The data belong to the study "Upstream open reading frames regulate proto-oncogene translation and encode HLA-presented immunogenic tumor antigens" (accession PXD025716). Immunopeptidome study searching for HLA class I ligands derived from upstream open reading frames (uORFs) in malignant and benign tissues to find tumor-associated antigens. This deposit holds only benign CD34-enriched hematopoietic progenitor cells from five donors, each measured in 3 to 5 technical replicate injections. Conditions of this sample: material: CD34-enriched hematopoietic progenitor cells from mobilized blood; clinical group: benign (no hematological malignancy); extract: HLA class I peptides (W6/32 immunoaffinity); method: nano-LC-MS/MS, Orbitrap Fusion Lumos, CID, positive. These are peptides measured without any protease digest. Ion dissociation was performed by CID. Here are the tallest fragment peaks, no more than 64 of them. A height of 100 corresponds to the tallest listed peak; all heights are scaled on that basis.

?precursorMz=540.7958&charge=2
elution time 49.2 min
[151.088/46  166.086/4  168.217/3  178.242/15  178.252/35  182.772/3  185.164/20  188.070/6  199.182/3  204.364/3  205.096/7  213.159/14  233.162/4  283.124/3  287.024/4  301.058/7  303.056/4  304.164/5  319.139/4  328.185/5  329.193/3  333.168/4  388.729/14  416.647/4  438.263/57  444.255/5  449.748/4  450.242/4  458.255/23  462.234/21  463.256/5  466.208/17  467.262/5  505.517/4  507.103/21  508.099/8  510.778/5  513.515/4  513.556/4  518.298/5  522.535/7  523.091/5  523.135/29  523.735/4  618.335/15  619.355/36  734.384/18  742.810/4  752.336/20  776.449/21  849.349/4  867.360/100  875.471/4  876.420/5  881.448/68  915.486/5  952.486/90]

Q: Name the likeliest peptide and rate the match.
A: KAFDRPSLF - 99%

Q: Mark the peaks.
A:
166.09	y1
329.19	b3-H2O
449.75	b8-NH3 2+
458.26	b8 2+
462.23	b4
463.26	y4
618.34	b5
619.36	y5
734.38	y6
881.45	y7
952.49	y8

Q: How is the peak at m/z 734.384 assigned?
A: The annotation at m/z 734.384 is y6, which stands for the last 6 residues (DRPSLF), charge 1+.

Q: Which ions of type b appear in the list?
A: b4, b5 and b8.

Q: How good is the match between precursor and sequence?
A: The error is +0.6 ppm, given a calculated m/z of 540.7955.

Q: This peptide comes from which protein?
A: Zinc finger protein 564 (ZNF564, Q8TBZ8), residues 204 to 212.